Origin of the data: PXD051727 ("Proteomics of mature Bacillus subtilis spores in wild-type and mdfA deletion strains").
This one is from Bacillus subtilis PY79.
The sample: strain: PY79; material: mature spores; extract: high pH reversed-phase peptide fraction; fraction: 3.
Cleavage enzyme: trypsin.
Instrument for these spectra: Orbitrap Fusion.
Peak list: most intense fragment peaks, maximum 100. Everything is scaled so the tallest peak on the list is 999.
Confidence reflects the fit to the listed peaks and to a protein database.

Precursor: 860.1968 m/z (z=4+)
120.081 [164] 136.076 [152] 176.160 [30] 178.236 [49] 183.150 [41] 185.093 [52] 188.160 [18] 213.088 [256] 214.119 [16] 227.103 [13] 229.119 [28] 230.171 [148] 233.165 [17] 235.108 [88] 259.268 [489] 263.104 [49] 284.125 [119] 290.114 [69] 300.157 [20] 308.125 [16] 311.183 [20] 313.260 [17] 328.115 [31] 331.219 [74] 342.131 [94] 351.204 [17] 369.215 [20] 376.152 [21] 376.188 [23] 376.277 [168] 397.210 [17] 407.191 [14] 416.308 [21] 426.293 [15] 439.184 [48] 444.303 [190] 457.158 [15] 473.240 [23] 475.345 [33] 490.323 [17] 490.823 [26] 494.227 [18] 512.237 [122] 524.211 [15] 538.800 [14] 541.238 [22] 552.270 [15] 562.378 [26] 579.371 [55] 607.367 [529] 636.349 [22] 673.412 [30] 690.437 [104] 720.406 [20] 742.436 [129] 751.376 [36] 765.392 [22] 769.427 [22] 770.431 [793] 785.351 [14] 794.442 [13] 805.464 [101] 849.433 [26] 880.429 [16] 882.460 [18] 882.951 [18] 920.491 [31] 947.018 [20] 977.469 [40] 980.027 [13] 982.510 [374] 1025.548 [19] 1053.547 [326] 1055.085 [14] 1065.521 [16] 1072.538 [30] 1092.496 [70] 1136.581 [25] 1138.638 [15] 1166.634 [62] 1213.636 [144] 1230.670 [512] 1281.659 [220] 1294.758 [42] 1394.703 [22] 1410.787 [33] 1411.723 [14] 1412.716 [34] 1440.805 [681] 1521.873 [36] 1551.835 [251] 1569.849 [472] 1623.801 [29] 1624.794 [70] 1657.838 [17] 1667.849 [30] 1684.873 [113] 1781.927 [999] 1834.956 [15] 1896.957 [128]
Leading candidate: [+229.1629]-TLYYPDAIDFLDPDEPIPGRN[+0.9840]DQSVK[+229.1629]
P(correct): 99%
Chemical formula: C150[13C]8H239N33[15N]2O50
Monoisotopic mass: 3436.7444 Da
Explained intensity: 84%
Backbone bonds with an ion: 21 of 25
Source protein: Uncharacterized FAD-linked oxidoreductase YvdP (yvdP, O06997)
Identified fragments:
120.081,immonium F
136.076,immonium Y
185.093,int. PD-CO
213.088,int. PD
227.103,int. EP
229.119,int. ID
230.171,whole tag
235.108,int. DF-CO
263.104,int. DF
284.125,int. PDA
300.157,int. DAI
311.183,int. PGR
328.115,int. DPD
331.219,b1
342.131,int. PDE
376.152,int. YPD
376.188,int. IDF
376.277,y1
397.210,int. PDAI
416.308,a2
426.293,b2-H2O
439.184,int. PDEP
444.303,b2
457.158,int. DPDE
473.240,int. FLDP
475.345,y2
512.237,int. PDAID
538.800,y7++
541.238,int. PGRN[+0.9840]D
552.270,int. PDEPI
562.378,y3
579.371,a3
607.367,b3
636.349,int. PIPGRN[+0.9840]
673.412,y4-NH3
690.437,y4
742.436,a4
770.431,b4
805.464,y5
882.460,y14-H2O++
882.951,y14-NH3++
920.491,y6
982.510,b6
1025.548,a7
1053.547,b7
1136.581,y18++
1138.638,a8
1166.634,b8
1213.636,y9-NH3
1230.670,y9
1281.659,b9
1440.805,y11
1551.835,y12-H2O
1569.849,y12
1667.849,y13-NH3
1684.873,y13
1781.927,y14
1896.957,y15